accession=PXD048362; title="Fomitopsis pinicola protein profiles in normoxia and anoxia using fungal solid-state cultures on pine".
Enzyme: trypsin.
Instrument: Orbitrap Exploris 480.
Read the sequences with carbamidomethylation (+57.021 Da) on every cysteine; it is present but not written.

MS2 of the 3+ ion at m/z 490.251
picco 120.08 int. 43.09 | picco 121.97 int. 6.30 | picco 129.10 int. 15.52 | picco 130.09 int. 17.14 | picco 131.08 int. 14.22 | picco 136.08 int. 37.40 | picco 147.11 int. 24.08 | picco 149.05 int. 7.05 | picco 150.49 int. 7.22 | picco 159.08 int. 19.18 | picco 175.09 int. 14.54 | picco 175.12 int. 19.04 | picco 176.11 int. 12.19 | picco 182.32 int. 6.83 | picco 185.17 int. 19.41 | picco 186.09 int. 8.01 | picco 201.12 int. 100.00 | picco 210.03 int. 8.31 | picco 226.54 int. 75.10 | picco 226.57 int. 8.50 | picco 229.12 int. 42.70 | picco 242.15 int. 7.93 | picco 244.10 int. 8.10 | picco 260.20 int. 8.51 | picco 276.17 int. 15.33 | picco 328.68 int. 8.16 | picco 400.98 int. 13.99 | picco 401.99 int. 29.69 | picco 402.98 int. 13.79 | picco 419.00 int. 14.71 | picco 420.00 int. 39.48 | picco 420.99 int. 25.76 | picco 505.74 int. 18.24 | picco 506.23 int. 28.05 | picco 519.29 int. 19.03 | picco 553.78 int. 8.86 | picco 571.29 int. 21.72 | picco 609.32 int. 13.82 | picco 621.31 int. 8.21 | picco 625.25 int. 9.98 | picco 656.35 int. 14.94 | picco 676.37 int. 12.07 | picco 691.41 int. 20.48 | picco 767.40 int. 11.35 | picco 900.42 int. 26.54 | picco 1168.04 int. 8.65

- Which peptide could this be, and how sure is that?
  DLVLQDEHSVSAR 99%

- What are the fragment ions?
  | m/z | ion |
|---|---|
| 175.12 | y1 |
| 201.12 | a2 |
| 229.12 | b2 |
| 328.68 | y6^2+ |
| 505.74 | y9-H2O^2+ |
| 519.29 | y5 |
| 571.29 | y10^2+ |
| 656.35 | y6 |
| 900.42 | y8 |

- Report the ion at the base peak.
  You are looking at a2 at m/z 201.12, which corresponds to the first 2 residues (DL), charge 1+, minus CO.

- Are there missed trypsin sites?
  There are none.